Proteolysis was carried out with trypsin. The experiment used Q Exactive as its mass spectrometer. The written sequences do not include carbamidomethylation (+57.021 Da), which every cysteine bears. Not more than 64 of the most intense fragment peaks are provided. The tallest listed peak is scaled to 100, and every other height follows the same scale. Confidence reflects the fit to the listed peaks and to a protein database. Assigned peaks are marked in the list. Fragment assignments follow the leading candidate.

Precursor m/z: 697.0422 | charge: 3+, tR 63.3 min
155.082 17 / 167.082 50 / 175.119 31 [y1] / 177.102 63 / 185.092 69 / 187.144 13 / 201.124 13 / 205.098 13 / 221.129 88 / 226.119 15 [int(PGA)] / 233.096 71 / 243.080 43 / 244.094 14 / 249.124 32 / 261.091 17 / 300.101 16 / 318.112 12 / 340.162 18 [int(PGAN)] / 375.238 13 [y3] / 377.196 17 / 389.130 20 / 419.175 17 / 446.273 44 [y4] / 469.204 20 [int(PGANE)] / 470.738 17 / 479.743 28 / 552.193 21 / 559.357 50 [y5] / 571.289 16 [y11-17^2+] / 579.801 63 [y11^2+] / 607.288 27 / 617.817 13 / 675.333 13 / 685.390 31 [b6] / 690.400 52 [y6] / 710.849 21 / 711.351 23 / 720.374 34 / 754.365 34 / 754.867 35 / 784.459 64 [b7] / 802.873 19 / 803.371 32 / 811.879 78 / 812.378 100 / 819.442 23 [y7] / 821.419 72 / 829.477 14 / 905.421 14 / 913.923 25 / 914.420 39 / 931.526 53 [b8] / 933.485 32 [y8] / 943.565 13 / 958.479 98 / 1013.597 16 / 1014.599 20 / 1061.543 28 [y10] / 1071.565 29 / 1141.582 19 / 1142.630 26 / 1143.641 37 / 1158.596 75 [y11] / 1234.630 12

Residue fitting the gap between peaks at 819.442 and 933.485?
Taking the difference yields 114.043, in agreement with asparagine (N), residue mass 114.043.

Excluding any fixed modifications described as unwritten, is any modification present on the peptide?
No modifications to list.

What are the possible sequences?
KLTVDQVFPGANEMIASLR (confident)
Likely also present: EMGFNSADYIHTLTEAMR (3+, m/z 695.98): b2 261.091, b3 318.112, y3 377.196, y5 607.288, y6 720.374, y7 821.419, y8 958.479, y9 1071.565, y10 1234.630